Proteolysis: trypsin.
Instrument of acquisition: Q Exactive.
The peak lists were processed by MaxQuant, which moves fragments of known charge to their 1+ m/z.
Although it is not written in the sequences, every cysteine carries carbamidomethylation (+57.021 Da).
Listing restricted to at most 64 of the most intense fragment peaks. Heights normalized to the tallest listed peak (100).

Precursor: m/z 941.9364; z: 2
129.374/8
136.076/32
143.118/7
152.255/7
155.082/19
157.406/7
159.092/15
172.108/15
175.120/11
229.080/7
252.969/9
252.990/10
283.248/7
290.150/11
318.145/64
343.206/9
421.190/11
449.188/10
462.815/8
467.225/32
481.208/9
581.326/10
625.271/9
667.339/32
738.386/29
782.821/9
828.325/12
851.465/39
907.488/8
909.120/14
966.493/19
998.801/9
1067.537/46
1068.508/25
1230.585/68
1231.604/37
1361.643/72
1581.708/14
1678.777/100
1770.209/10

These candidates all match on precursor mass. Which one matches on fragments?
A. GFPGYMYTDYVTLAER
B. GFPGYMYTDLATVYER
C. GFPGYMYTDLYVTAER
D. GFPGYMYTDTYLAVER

B
The number of matched b and y ions is 8 for A, 11 for B, 9 for C and 8 for D.

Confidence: very strong
Ion assignments:
1678.78  y14
1361.64  y11
1230.59  y10
318.15  internal PGY
1067.54  y9
851.47  y7
136.08  immonium Y
467.23  y3
667.34  y5
738.39  y6
966.49  y8
155.08  internal PG
1581.71  y13
175.12  y1
449.19  internal PGYM